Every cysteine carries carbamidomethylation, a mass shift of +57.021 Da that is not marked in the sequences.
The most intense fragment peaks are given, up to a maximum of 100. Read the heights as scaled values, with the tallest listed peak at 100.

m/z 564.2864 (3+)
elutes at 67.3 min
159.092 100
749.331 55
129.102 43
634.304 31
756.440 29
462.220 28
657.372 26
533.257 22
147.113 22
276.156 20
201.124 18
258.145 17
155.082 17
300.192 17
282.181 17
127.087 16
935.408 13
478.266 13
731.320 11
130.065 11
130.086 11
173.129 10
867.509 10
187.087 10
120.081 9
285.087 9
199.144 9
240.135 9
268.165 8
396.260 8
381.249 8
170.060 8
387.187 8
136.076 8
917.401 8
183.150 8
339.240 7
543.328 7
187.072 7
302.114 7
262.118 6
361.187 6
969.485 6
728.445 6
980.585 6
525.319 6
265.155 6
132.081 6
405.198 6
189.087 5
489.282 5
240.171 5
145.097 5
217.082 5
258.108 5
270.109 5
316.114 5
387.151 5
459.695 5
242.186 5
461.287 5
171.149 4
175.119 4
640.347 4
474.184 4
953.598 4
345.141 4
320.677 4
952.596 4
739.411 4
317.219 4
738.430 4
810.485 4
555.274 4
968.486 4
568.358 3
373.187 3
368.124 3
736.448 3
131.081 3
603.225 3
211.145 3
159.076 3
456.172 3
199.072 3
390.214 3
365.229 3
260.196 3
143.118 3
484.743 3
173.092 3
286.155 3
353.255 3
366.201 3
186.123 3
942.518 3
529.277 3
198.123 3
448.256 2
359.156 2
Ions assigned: 147.113 (y1), 276.156 (y2), 405.198 (y3), 462.220 (y4), 533.257 (y5), 634.304 (y6), 749.331 (y7), 935.408 (y8), 155.082 (b2), 268.165 (b3), 396.260 (b4), 543.328 (b5), 657.372 (b6), 756.440 (b7), 942.518 (b8), 529.277 (b9++), 129.102 (y1-H2O), 130.086 (y1-NH3), 258.145 (y2-H2O), 387.187 (y3-H2O), 731.320 (y7-H2O), 917.401 (y8-H2O), 459.695 (y8-NH3++), 525.319 (b5-H2O), 640.347 (b6-NH3), 320.677 (b6-NH3++), 738.430 (b7-H2O), 739.411 (b7-NH3), 127.087 (a2), 240.171 (a3), 728.445 (a7), 145.097 (TA-CO internal), 159.076 (GQ(+0.98)-CO internal), 173.092 (TA internal), 183.150 (PI-CO internal), 187.072 (GQ(+0.98) internal), 189.087 (DT-CO internal), 199.072 (DT-H2O internal), 211.145 (PI internal), 217.082 (DT internal), 242.186 (IK internal), 258.108 (AGQ(+0.98) internal), 262.118 (FN internal), 286.155 (VW internal), 302.114 (WD internal), 316.114 (GQ(+0.98)E internal), 339.240 (PIK internal), 345.141 (DTAG internal), 359.156 (TAGQ(+0.98) internal), 361.187 (FNV internal), 387.151 (AGQ(+0.98)E internal), 390.214 (KFN internal), 489.282 (KFNV internal), 120.081 (Imm-F), 159.092 (Imm-W)
Leading candidate: GPIKFNVWDTAGQ(+0.98)EK (confidence 99%)
Formula: C77H115N19O24
Share of listed intensity explained: 71%
Source protein: GTP-binding nuclear protein Ran (RAN, P62826)

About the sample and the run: The origin of the sample is Homo sapiens. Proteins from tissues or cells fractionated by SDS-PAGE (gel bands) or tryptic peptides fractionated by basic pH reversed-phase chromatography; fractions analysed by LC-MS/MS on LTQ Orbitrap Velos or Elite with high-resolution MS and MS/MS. Recorded for this sample: clinical group: histologically normal; time: fetal; material: heart; extract: basic reversed-phase peptide fractionation; method: basic reversed-phase fractionation, LTQ Orbitrap Elite; fraction: 12. Proteolytic enzyme: trypsin. Acquired with HCD fragmentation.